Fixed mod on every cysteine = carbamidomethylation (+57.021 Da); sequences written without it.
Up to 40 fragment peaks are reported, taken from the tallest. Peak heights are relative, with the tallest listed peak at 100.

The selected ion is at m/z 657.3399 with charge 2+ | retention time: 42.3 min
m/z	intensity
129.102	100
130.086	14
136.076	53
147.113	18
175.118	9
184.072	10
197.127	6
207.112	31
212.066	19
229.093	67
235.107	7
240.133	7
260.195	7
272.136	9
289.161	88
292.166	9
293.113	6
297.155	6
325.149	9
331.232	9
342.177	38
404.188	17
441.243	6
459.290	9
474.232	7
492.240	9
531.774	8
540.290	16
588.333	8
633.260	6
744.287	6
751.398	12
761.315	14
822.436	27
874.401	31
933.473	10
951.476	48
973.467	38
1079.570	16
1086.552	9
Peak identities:
mz,ion
129.102,y1-H2O
130.086,y1-NH3
136.076,imm Y
147.113,y1
207.112,a2
235.107,b2
260.195,y2
331.232,y3
459.290,y4
474.232,b4-H2O
492.240,b4
531.774,y9-NH3++
540.290,y9++
588.333,y5
751.398,y6
822.436,y7
933.473,y8-H2O
951.476,y8
1079.570,y9
Likeliest peptide: AYKEAYEQALK
Match confidence: secure, 99%
Modified residues: none | Chemical formula: C60H92N14O19 | Monoisotopic mass: 1312.6663 Da | Precursor mass error: -0.8 ppm | Matched intensity: 50% | Backbone bonds with an ion: 9 of 10 | Source protein: YWHAB_Q_Z (MEDL_691, A0A8S3PR18) | Protein positions: 163-173 | Neutral mass: 1312.665 Da | Residues whose order the peaks leave open: A1-Y2

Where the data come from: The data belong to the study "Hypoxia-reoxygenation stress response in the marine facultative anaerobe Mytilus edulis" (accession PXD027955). The sample was prepared from Mytilus edulis. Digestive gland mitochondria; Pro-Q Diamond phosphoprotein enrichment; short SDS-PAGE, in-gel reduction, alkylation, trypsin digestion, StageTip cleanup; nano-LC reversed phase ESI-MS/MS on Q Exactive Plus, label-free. Sample details: material: digestive gland mitochondria; extract: phosphoprotein enrichment; treatment: normoxic control. Enzyme used for proteolysis: trypsin.